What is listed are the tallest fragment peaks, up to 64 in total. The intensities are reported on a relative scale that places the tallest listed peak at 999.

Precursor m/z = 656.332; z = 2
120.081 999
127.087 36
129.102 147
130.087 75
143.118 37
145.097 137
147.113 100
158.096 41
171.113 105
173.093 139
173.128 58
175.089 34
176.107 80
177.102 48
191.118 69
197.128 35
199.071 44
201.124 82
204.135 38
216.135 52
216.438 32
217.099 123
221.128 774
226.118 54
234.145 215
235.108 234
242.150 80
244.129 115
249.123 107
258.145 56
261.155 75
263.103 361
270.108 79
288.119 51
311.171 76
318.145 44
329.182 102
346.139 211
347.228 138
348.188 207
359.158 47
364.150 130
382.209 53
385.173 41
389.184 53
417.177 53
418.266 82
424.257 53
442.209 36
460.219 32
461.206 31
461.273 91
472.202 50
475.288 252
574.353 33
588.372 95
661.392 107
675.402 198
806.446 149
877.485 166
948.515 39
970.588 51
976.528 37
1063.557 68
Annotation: [(147.113, "y1"), (234.145, "y2"), (347.228, "y3"), (418.266, "y4"), (475.288, "y5"), (588.372, "y6"), (675.402, "y7"), (806.446, "y8"), (877.485, "y9"), (948.515, "y10"), (263.103, "b2"), (364.150, "b3"), (129.102, "y1-H2O"), (130.087, "y1-NH3"), (216.135, "y2-H2O"), (346.139, "b3-H2O"), (417.177, "b4-H2O"), (235.108, "a2"), (143.118, "internal IG-CO"), (145.097, "internal TA-CO"), (171.113, "internal IG"), (173.093, "internal TA"), (173.128, "internal SI-CO"), (201.124, "internal SI"), (226.118, "internal TAA-H2O"), (242.150, "internal IGA"), (244.129, "internal TAA"), (258.145, "internal SIG"), (270.108, "internal DTA-H2O"), (288.119, "internal DTA"), (329.182, "internal SIGA"), (359.158, "internal DTAA"), (389.184, "internal MSIG"), (120.081, "imm(F)")]
Suggested sequence: FDTAAMSIGALSK
Estimated confidence: very high, 99%
Modifications: none
Formula: C57H94N14O19S
Share of listed intensity explained: 66%
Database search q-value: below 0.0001
Taxon: Proteus mirabilis
Observed mass: 1310.649 Da
Stretches of unproven order: F1-D2
Probable co-eluting peptide: TFSSDISLISGGK, charge 2, m/z 656.34; its peaks: y2 204.135, b2 249.123, y3 261.155, y4 348.188, y5 461.273, y6 574.353, y7 661.392, y10 976.528, y11 1063.557

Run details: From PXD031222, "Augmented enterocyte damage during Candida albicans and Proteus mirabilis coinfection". Species listed for the study: Candida albicans and Proteus mirabilis HI4320. Conditions of this sample: strain: HI4320; medium: KBM cell culture medium; treatment: none (unconditioned medium); time: 5 h. The peptides come from proteins digested with trypsin. Mass spectrometer: Q Exactive HF.